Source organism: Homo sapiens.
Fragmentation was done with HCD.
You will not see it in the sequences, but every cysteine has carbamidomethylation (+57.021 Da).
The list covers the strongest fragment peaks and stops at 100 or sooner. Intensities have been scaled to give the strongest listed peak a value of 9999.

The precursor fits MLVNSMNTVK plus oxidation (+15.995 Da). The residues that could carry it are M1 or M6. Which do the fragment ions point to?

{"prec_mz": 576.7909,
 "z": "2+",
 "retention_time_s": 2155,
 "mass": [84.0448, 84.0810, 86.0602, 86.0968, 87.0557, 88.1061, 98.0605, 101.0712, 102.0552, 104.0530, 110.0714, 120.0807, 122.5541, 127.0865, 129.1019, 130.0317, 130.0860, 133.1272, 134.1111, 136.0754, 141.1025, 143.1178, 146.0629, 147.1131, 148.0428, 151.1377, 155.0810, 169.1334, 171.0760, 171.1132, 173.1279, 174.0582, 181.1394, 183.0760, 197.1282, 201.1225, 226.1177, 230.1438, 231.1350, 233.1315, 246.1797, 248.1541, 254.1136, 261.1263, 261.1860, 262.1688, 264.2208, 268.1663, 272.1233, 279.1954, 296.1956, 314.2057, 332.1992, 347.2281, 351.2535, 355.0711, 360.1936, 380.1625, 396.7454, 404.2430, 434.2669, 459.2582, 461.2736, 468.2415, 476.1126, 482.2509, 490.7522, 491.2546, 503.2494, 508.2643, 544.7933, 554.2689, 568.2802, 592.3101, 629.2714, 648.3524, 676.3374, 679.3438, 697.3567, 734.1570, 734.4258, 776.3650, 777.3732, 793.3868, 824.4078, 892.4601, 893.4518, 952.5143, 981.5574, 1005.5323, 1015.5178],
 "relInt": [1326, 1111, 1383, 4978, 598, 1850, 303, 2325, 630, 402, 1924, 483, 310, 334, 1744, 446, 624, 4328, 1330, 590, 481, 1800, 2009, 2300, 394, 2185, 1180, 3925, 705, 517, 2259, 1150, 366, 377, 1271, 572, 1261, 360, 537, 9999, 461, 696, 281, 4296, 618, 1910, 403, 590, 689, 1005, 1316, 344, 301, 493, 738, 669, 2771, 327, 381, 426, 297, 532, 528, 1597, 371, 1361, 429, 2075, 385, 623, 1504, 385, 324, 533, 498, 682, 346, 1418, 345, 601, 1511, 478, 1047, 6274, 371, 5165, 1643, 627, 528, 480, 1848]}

Ion(s) b2 at 261.1263, y7 at 793.3868 and y8 at 892.4601: match for M1, no match for M6. It is on M1, making the peptide M[Oxidation]LVNSMNTVK.

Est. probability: 99%
Identified fragments:
147.1131: y1
246.1797: y2
347.2281: y3
461.2736: y4
592.3101: y5
679.3438: y6
793.3868: y7
892.4601: y8
1005.5323: y9
261.1263: b2
360.1936: b3
129.1019: y1-H2O
130.0860: y1-NH3
776.3650: y7-NH3
197.1282: b2-CH4SO
296.1956: b3-CH4SO
233.1315: a2
332.1992: a3
544.7933: p-CH4SO^2+
568.2802: p-NH3^2+
84.0810: immonium K-NH3
86.0968: immonium L/I
87.0557: immonium N
104.0530: immonium M